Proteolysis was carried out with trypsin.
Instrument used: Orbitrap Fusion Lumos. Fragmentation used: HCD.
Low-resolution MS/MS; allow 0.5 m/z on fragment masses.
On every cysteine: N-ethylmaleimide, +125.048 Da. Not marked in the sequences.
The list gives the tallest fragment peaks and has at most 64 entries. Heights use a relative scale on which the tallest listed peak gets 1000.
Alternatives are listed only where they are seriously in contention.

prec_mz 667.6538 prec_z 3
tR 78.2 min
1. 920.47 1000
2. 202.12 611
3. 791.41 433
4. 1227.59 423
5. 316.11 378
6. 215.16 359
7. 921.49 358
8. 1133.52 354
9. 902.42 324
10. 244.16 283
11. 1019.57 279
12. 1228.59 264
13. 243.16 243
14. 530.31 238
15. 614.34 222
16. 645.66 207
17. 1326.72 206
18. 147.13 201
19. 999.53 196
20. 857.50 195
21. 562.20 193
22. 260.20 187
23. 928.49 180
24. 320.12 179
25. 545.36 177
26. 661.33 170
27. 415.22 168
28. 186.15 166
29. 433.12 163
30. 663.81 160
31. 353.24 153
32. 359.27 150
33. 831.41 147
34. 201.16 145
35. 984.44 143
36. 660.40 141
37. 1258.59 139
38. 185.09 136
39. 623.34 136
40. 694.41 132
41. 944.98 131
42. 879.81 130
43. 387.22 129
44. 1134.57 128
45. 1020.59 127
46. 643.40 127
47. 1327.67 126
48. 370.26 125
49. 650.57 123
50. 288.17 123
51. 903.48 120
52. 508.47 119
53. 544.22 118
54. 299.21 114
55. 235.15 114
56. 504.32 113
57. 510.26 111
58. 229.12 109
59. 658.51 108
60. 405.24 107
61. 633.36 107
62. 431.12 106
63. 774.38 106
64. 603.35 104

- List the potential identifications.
  IEGDM(ox)IVCAAYAHELPK, probability 99%

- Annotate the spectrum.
  147.13 [y1] | 244.16 [y2] | 623.34 [y5] | 694.41 [y6] | 857.50 [y7] | 928.49 [y8] | 999.53 [y9] | 1227.59 [y10] | 614.34 [y10^2] | 1326.72 [y11] | 663.81 [y11^2] | 243.16 [b2] | 415.22 [b4] | 562.20 [b5] | 774.38 [b7] | 544.22 [b5-H2O] | 984.44 [b8-H2O] | 215.16 [a2] | 387.22 [a4] | 879.81 [y15^2 or b15^2] | 1228.59 [y10 isotope] | 1327.67 [y11 isotope]